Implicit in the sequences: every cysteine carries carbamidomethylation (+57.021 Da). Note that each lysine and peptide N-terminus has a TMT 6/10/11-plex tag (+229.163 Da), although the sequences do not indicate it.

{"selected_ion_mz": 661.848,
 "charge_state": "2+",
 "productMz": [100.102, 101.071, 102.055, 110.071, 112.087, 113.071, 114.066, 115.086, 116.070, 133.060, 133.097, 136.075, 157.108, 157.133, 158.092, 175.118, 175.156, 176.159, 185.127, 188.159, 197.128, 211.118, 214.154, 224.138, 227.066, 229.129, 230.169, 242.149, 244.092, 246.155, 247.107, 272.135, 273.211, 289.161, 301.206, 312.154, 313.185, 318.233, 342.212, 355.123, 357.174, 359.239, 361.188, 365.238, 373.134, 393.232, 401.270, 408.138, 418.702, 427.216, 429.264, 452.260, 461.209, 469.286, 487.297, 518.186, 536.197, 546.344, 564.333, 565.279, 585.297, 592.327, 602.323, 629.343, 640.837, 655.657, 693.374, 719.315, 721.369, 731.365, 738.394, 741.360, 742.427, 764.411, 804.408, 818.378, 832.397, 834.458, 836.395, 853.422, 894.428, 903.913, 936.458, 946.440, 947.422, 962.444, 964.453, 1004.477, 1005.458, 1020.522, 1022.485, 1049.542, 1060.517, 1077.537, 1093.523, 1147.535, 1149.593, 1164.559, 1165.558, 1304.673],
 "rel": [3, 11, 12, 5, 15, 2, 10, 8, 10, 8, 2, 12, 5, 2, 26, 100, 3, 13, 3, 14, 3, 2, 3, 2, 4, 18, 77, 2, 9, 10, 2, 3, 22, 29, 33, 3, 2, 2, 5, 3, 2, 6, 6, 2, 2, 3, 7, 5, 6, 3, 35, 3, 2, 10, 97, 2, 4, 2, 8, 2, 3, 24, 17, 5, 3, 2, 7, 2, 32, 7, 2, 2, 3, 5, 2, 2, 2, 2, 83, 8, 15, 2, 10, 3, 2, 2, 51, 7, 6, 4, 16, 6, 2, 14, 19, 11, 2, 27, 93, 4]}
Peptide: AQYEDQLAR, confident, 99%
Formula: C54[13C]4H92N15[15N]O19
Protein match: AAA+ ATPase domain-containing protein (NEMVEDRAFT_v1g165363, A7S1M1)
Position in protein: 134-142
Protein's organism: Nematostella vectensis
Ion assignments:
  101.071 imm(Q)
  102.055 imm(E)
  112.087 imm(R-NH3)
  136.075 imm(Y)
  157.108 y1-H2O
  157.133 int LA-CO
  158.092 y1-NH3
  175.118 y1
  185.127 int LA
  214.154 int QL-CO
  229.129 y2-NH3
  230.169 whole tag
  242.149 int QL
  244.092 int DQ
  246.155 y2
  273.211 a1
  301.206 b1
  313.185 int QLA
  342.212 y3-NH3
  355.123 int EDQ-H2O
  357.174 int DQL
  359.239 y3
  373.134 int EDQ
  401.270 a2
  408.138 int YED
  429.264 b2
  469.286 y4-H2O
  487.297 y4
  536.197 int QYED
  564.333 a3
  585.297 y5-NH3
  592.327 b3
  602.323 y5
  693.374 a4
  721.369 b4
  731.365 y6
  818.378 b5-H2O
  836.395 b5
  894.428 y7
  936.458 a6
  946.440 b6-H2O
  947.422 b6-NH3
  964.453 b6
  1004.477 y8-H2O
  1005.458 y8-NH3
  1022.485 y8
  1049.542 a7
  1060.517 b7-NH3
  1077.537 b7

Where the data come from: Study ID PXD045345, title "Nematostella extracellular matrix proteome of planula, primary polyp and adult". Origin (species): Nematostella vectensis. Experimental condition: material: decellularized mesoglea (extracellular matrix). Proteolytic enzyme: trypsin. Recorded on Q Exactive.